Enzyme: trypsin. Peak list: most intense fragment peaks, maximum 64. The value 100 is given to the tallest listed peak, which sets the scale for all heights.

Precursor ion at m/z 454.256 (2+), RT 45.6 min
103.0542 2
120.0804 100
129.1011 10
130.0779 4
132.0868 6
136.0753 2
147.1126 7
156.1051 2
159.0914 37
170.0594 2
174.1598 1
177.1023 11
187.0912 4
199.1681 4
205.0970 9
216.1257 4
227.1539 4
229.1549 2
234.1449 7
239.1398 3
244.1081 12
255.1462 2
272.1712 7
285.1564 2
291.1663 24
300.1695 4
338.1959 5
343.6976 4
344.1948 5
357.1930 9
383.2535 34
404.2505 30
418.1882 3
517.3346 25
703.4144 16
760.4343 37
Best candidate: FGWIIGSK 99%
Modified residues: none; Theoretical neutral mass: 906.4963 Da; Share of listed intensity explained: 78%; Observed mass: 906.497 Da
Assigned peaks: 120.08 = Imm-F, 129.10 = y1-18, 147.11 = y1, 159.09 = Imm-W, 177.10 = a2, 205.10 = b2, 234.14 = y2, 244.11 = int GW, 291.17 = y3, 300.17 = int WI, 343.70 = y6-17^2, 357.19 = int GWI, 404.25 = y4, 517.33 = y5, 703.41 = y6, 760.43 = y7